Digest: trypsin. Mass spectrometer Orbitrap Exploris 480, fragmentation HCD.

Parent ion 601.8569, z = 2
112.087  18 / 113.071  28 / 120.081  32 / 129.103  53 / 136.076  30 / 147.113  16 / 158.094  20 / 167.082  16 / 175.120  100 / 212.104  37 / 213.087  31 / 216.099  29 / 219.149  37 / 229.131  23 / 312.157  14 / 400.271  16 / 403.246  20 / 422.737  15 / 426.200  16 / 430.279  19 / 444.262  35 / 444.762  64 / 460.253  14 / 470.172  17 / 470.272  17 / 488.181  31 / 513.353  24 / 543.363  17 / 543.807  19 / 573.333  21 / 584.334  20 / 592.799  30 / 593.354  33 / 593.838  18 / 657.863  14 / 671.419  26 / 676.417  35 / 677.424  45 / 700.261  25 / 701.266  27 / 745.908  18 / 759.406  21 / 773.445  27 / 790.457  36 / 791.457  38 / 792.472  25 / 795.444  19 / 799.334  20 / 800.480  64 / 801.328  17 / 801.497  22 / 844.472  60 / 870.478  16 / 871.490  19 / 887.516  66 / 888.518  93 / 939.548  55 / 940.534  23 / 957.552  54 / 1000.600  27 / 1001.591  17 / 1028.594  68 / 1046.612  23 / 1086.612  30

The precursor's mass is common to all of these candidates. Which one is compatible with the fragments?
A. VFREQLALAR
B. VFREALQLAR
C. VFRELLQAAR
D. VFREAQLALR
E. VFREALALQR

VFREQLALAR, listed as A. Tally of matched b and y ions: 9 for A, 7 for B, 5 for C, 6 for D and 4 for E.

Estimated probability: 0.99
Peak assignments:
112.09 → R-NH3 immonium
120.08 → F immonium
158.09 → y1-NH3
175.12 → y1
219.15 → a2
229.13 → b2-H2O
403.25 → b3
422.74 → b7++
430.28 → y4
470.27 → b8-H2O++
543.36 → y5
543.81 → y9-NH3++
671.42 → y6
844.47 → b7
939.55 → b8-H2O
940.53 → b8-NH3
957.55 → b8
1000.60 → a9
1028.59 → b9
1086.61 → y9-NH3